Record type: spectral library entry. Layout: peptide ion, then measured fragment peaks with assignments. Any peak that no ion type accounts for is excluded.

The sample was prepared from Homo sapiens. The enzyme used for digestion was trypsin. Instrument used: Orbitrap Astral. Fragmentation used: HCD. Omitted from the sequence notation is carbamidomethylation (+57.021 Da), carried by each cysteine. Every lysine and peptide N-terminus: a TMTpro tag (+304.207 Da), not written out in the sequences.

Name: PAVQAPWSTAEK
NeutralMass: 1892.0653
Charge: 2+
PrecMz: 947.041
msms:
  305.2127: 0.221  # cleaved tag
  451.3163: 0.299  # y1
  473.3105: 0.422  # b2
  544.3770: 0.301  # a3
  572.3700: 0.660  # b3
  700.4401: 1.000  # b4
  771.4683: 0.257  # b5
  839.4816: 0.717  # y5
ID confidence: 0.99

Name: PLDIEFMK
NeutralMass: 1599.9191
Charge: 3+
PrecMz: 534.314
msms:
  120.0806: 1.000  # F immonium
  243.1328: 0.032  # IE internal
  277.1172: 0.043  # EF internal
  305.2147: 0.131  # cleaved tag
  365.2171: 0.052  # y3^2
  451.3176: 0.910  # y1
  487.3544: 0.031  # a2
  515.3527: 0.173  # b2
  582.3578: 0.360  # y2
  630.3752: 0.954  # b3
  715.4648: 0.040  # a4
  729.4293: 0.220  # y3
  743.4600: 0.321  # b4
  858.4709: 0.031  # y4
  872.5035: 0.548  # b5
  1019.5735: 0.084  # b6
ID confidence: 0.98

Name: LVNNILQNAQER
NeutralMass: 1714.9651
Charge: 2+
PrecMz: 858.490
msms:
  175.1181: 0.748  # y1
  304.1607: 0.215  # y2
  305.2137: 0.320  # cleaved tag
  342.1792: 0.391  # NNI internal
  390.3041: 1.000  # a1
  418.2980: 0.910  # b1
  517.3650: 0.344  # b2
  617.2994: 0.324  # y5
  631.4106: 0.243  # b3
  728.3281: 0.195  # y6-NH3
  745.4489: 0.564  # b4
  971.5269: 0.212  # y8
  1199.6187: 0.260  # y10
ID confidence: 0.99

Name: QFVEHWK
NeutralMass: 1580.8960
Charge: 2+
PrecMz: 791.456
msms:
  110.0711: 1.000  # H immonium
  433.2729: 0.150  # b1
  451.3194: 0.158  # y1
  513.2444: 0.105  # FVEH internal
  580.3435: 0.128  # b2
  637.4014: 0.231  # y2
  651.4122: 0.133  # a3
  774.4683: 0.204  # y3
  808.4472: 0.353  # b4
  945.5059: 0.183  # b5
  1149.6294: 0.122  # y6
ID confidence: 0.95

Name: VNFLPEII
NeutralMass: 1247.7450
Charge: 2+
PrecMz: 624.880
msms:
  120.0802: 0.322  # F immonium
  199.1075: 0.278  # PE-CO internal
  215.1380: 0.033  # EI-CO internal
  227.1019: 0.720  # PE internal
  243.1332: 0.053  # EI internal
  245.1844: 0.104  # y2
  262.1197: 0.033  # NF internal
  305.2139: 0.050  # cleaved tag
  322.1740: 0.051  # LPE-H2O internal
  340.1877: 0.094  # LPE internal
  376.2927: 0.052  # a1
  404.2818: 0.434  # b1
  471.2781: 0.138  # y4
  490.3302: 0.023  # a2
  518.3224: 0.466  # b2
  637.3976: 0.339  # a3
  665.3923: 1.000  # b3
  750.4789: 0.059  # a4
  778.4770: 0.744  # b4
  976.5800: 0.034  # a6
  1004.5754: 0.087  # b6
ID confidence: 0.90

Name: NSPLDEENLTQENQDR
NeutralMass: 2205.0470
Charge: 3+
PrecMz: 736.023
msms:
  175.1183: 0.261  # y1
  245.0755: 0.306  # DE internal
  259.0904: 0.211  # EE internal
  305.2144: 0.255  # cleaved tag
  326.1699: 0.418  # PLD internal
  419.2547: 0.384  # b1
  488.2752: 0.255  # b2-H2O
  506.2872: 1.000  # b2
  532.2447: 0.350  # y4
  661.2870: 0.377  # y5
  688.4332: 0.221  # a4
  716.4261: 0.402  # b4
  789.3447: 0.490  # y6
  872.3809: 0.150  # y7-H2O
  890.3976: 0.461  # y7
  960.4904: 0.177  # b6
  985.4745: 0.145  # y8-H2O
  1100.4897: 0.174  # y9-NH3
  1203.5796: 0.355  # b8
ID confidence: 0.99